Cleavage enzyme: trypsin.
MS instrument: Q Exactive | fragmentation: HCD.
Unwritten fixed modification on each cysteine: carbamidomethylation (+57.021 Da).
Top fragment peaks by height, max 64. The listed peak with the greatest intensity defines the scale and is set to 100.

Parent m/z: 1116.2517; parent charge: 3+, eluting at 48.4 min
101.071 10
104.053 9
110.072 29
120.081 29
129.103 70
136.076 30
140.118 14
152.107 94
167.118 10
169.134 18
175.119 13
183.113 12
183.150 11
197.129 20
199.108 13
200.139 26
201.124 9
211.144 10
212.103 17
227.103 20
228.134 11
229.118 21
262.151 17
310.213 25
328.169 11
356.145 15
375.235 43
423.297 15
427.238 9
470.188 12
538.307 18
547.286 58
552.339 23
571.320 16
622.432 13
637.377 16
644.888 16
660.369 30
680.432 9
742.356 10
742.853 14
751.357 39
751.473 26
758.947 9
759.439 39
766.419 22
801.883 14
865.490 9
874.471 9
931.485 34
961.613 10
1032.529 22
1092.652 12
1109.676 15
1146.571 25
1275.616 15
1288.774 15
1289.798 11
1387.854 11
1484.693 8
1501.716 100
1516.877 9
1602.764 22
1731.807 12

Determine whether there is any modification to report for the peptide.
Yes, it carries crotonylation on K11.

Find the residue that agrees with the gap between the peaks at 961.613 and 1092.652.
Gap: 131.039 | Match: methionine (M) | Residue mass: 131.040

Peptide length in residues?
Peptide length = 30 residues.

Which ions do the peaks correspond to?
175.12  y1 +R
262.15  y2 +S
375.24  y3 +L
547.29  y5 +GD
660.37  y6 +I
759.44  y7 +V
874.47  y8 +D
931.49  y9 +G
1032.53  y10 +T
1146.57  y11 +N
1275.62  y12 +E
1501.72  y14 +PE
751.36  y14++
1602.76  y15 +T
801.88  y15++
1731.81  y16 +E
200.14  b2 +AK
622.43  b6
751.47  b7 +E
961.61  b9 +PI
1092.65  b10 +M
1288.77  b11 +K[Crotonyl]
644.89  b11++
1387.85  b12 +V
1516.88  b13 +E
758.95  b13++
1484.69  y14-NH3
742.36  y14-H2O++
742.85  y14-NH3++
183.11  b2-NH3
169.13  internal PV-CO
183.15  internal PI-CO
197.13  internal PV
199.11  internal TP
201.12  internal LS
211.14  internal PI
227.10  internal EP
229.12  internal VE
310.21  internal PVL
328.17  internal MK[Crotonyl]
356.15  internal PEE
423.30  internal PVLL
427.24  internal MK[Crotonyl]V
470.19  internal PEEN
538.31  internal PIMK[Crotonyl]
552.34  internal PVLLE
637.38  internal PIMK[Crotonyl]V
766.42  internal PIMK[Crotonyl]VE
104.05  M immonium

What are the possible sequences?
AKPVLLEPIMK[Crotonyl]VEVETPEENTGDVIGDLSR
Chance of being right: 99%
Next best: -

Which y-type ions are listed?
y1, y2, y3, y5, y6, y7, y8, y9, y10, y11, y12, y14, y15 and y16.

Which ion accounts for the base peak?
Ion y14 is the peak at m/z 1501.716: the last 14 residues (PEENTGDVIGDLSR), charge 1+.

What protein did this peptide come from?
Elongation factor G (fusA, P0A6N0), residues 608 to 637.